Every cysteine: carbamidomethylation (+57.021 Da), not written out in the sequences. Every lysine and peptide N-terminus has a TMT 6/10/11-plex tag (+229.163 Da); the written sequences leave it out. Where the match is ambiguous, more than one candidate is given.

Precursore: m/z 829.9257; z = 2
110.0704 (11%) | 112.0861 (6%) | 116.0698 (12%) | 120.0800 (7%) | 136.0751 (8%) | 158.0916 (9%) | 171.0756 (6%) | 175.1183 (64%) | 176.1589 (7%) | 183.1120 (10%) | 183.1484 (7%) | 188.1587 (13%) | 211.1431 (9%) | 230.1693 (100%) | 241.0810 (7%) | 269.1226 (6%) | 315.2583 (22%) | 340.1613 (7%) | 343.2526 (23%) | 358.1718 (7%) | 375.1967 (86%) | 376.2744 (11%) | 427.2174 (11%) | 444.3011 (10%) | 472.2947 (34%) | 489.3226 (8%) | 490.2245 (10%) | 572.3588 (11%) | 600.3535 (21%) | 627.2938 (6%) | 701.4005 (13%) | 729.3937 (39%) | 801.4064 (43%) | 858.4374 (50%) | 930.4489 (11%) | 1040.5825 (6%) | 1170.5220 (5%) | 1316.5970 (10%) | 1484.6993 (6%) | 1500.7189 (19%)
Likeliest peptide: LEQEEPLTDAER, probability 0.99
Mods: only the fixed ones
Chemical formula: C67[13C]4H116N17[15N]O27
Calculated monoisotopic mass: 1657.8362 Da
Explained intensity: 81%
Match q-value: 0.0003
Residues whose order the peaks leave open: P6-T8, A10-E11
Fragment ions: 175.1183 is y1, 375.1967 is y3, 490.2245 is y4, 801.4064 is y7, 930.4489 is y8, 1316.5970 is y11, 343.2526 is b1, 472.2947 is b2, 600.3535 is b3, 729.3937 is b4, 858.4374 is b5, 158.0916 is y1-NH3, 358.1718 is y3-NH3, 1170.5220 is y10-NH3, 315.2583 is a1, 444.3011 is a2, 572.3588 is a3, 701.4005 is a4, 183.1484 is PL-CO internal, 211.1431 is PL internal, 427.2174 is PLTD internal, 627.2938 is PLTDAE internal, 112.0861 is imm. R-NH3, 230.1693 is intact tag

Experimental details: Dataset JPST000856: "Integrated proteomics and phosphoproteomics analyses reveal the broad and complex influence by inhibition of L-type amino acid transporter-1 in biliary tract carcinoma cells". The analysed material came from Homo sapiens. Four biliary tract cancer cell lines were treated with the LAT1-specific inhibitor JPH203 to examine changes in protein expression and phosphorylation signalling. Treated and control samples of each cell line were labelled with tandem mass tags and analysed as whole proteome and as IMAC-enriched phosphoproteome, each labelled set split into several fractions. Digestion of the proteins employed trypsin. Instrument of acquisition: Q Exactive.